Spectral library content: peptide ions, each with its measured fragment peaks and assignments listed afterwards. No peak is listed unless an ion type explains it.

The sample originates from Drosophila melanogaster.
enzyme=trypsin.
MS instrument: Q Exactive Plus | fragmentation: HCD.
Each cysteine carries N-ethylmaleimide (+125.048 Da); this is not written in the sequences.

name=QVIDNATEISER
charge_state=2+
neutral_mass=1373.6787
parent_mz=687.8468
| m/z | height | ion |
| :-: | :-: | :-: |
| 101.072 | 6 | a1 |
| 158.093 | 2 | y1-NH3 |
| 175.119 | 17 | y1 |
| 200.139 | 56 | a2 |
| 210.124 | 19 | b2-H2O |
| 211.108 | 6 | b2-NH3 |
| 228.134 | 37 | b2 |
| 229.119 | 9 | int. ID |
| 230.078 | 3 | int. DN |
| 304.162 | 2 | y2 |
| 323.208 | 6 | b3-H2O |
| 324.192 | 8 | b3-NH3 |
| 341.218 | 7 | b3 |
| 343.162 | 5 | int. IDN |
| 391.194 | 22 | y3 |
| 414.200 | 2 | int. IDNA |
| 438.235 | 8 | b4-H2O |
| 456.247 | 2 | b4 |
| 504.277 | 13 | y4 |
| 553.264 | 3 | b5-NH3 |
| 565.774 | 2 | y10-NH3^2 |
| 624.299 | 11 | b6-NH3 |
| 633.321 | 13 | y5 |
| 678.842 | 100 | precursor-H2O^2 |
| 716.356 | 2 | y6-H2O |
| 734.368 | 33 | y6 |
| 805.405 | 21 | y7 |
| 902.424 | 3 | y8-NH3 |
| 919.448 | 27 | y8 |
| 1016.468 | 2 | y9-H2O |
| 1017.451 | 9 | y9-NH3 |
| 1034.475 | 43 | y9 |
| 1147.560 | 60 | y10 |
| 1246.635 | 2 | y11 |
Confidence: confident

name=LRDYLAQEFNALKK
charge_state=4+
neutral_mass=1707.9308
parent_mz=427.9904
| m/z | height | ion |
| :-: | :-: | :-: |
| 120.081 | 32 | Imm-F |
| 129.102 | 35 | y1-H2O |
| 130.087 | 12 | y1-NH3 |
| 136.076 | 15 | Imm-Y |
| 147.113 | 23 | y1 |
| 200.103 | 18 | int. AQ |
| 242.187 | 5 | int. LK |
| 253.166 | 8 | b2-NH3 |
| 262.118 | 4 | int. FN |
| 275.208 | 16 | y2 |
| 329.146 | 4 | int. AQE |
| 333.156 | 5 | int. FNA |
| 360.724 | 10 | y6^2 |
| 385.220 | 36 | b3 |
| 388.291 | 9 | y3 |
| 416.241 | 17 | y7-H2O^2 |
| 425.245 | 10 | y7^2 |
| 459.330 | 12 | y4 |
| 480.269 | 31 | y8-H2O^2 |
| 480.762 | 54 | y8-NH3^2 |
| 489.274 | 9 | y8^2 |
| 520.288 | 21 | a4 |
| 524.794 | 22 | y9^2 |
| 548.283 | 100 | b4 |
| 573.372 | 17 | y5 |
| 633.373 | 22 | a5 |
| 661.367 | 51 | b5 |
| 720.440 | 16 | y6 |
| 732.405 | 15 | b6 |
| 849.483 | 28 | y7 |
| 960.517 | 6 | y8-NH3 |
Confidence: confident

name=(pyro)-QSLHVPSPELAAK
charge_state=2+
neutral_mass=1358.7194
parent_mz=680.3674
| m/z | height | ion |
| :-: | :-: | :-: |
| 110.072 | 27 | Imm-H |
| 129.102 | 28 | y1-H2O |
| 130.087 | 12 | y1-NH3 |
| 147.113 | 23 | y1 |
| 171.077 | 7 | a2 |
| 201.124 | 5 | y2-NH3 |
| 218.150 | 12 | y2 |
| 289.188 | 7 | y3 |
| 402.273 | 5 | y4 |
| 421.219 | 19 | a4 |
| 449.215 | 81 | b4 |
| 520.289 | 30 | a5 |
| 548.283 | 49 | b5 |
| 595.311 | 5 | int. PSPELA |
| 628.370 | 8 | y6 |
| 812.452 | 100 | y8 |
| 911.520 | 14 | y9 |
| 958.462 | 9 | b9 |
| 1142.577 | 7 | b11 |
Confidence: confident